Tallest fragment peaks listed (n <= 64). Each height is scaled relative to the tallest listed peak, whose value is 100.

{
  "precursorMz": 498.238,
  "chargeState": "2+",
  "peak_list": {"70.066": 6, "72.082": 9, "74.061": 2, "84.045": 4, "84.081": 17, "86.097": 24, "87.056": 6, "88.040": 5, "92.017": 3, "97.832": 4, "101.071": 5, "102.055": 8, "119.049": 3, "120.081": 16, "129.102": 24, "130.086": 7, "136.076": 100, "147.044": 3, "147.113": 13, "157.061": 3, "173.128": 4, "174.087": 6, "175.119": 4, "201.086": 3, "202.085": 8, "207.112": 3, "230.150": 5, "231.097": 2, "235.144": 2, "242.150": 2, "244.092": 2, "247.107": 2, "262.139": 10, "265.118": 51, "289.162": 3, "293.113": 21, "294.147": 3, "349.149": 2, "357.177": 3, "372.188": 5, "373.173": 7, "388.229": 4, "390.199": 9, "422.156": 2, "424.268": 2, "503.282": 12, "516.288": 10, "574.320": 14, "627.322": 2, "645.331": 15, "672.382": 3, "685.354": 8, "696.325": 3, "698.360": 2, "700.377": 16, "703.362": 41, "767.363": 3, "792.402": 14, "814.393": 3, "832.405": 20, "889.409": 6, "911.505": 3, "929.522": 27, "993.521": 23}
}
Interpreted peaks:
  147.11 y1 +K
  262.14 y2 +D
  390.20 y3 +Q
  503.28 y4 +L
  574.32 y5 +A
  703.36 y6 +E
  832.41 y7 +E
  293.11 b2 +YE
  422.16 b3 +E
  129.10 y1-H2O
  130.09 y1-NH3
  372.19 y3-H2O
  373.17 y3-NH3
  685.35 y6-H2O
  814.39 y7-H2O
  265.12 a2
  201.09 int. EA
  242.15 int. LQ
  244.09 int. QD
  357.18 int. LQD
  84.05 imm E-H2O
  84.08 imm K-NH3
  86.10 imm L/I
  88.04 imm D
  101.07 imm Q
  102.06 imm E
  136.08 imm Y
Sequence: YEEALQDK, 0.99
Mods: none | Elemental formula: C43H66N10O17 | Monoisotopic mass: 994.4607 Da | Bond coverage: 7 of 7 | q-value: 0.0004 | Protein match: Subtilase family protein (SAMN05444388_101751, A0A1M5H8U8) | Location: 170-177 | Species: Flavobacterium johnsoniae | Precursor neutral mass: 994.461 Da | Stretches of unproven order: none

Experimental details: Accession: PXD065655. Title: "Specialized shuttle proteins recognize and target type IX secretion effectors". The sample derives from Flavobacterium johnsoniae. Recorded for this sample: strain: CJ1827 (streptomycin-resistant derivative of ATCC 17061); material: cell lysate; medium: Casitone Yeast Extract (CYE); extract: anti-GFP co-immunoprecipitation after DSSO cross-linking. Proteins were proteolysed with trypsin. Recorded on Q Exactive Plus. The peak lists were processed by MaxQuant, which moves fragments of known charge to their 1+ m/z.